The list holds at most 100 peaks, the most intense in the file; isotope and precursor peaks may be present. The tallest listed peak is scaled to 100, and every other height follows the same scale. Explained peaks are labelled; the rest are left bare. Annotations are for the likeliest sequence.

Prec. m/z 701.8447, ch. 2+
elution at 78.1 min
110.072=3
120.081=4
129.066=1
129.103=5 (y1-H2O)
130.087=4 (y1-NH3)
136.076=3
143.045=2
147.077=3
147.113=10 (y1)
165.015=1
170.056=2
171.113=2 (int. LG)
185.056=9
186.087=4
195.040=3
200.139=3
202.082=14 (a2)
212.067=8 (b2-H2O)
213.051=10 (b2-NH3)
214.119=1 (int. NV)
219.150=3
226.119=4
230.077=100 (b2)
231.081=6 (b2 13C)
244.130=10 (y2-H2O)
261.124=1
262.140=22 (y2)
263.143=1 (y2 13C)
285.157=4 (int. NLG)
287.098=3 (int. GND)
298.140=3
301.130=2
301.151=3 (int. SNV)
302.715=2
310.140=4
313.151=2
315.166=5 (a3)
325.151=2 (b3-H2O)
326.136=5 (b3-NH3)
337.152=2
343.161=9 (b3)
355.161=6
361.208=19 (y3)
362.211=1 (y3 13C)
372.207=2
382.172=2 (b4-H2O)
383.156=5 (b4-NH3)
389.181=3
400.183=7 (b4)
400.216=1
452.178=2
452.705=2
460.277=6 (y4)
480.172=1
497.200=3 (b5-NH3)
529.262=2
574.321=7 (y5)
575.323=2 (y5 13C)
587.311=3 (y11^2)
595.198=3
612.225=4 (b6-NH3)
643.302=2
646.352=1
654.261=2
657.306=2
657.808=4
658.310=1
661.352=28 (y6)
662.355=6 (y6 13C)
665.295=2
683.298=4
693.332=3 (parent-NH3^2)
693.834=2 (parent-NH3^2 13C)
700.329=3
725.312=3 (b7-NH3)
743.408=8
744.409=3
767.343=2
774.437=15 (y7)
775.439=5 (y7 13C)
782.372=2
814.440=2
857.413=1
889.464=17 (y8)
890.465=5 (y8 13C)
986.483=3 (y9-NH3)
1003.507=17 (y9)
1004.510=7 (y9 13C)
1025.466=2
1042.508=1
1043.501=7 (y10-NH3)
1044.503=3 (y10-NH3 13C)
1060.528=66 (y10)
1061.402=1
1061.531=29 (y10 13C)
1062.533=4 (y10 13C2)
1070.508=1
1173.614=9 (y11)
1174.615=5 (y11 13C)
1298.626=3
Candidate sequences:
1. DNLGNDLSNVVDK - high, 99%
Modifications: none | Formula: C57H95N17O24 | Monoisotopic mass: 1401.6736 Da | Precursor mass error: +0.9 ppm | Explained intensity: 80% | From protein: BPI fold-containing family A member 2 (BPIFA2, Q96DR5) | Residues: 23-35 | Taxon: Homo sapiens | Precursor neutral mass: 1401.675 Da | Residues whose order the peaks leave open: D1-N2

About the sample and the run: Organism(s): Homo sapiens. Conditions of this sample: material: saliva; clinical group: healthy; fraction: 1. Fragmented using HCD.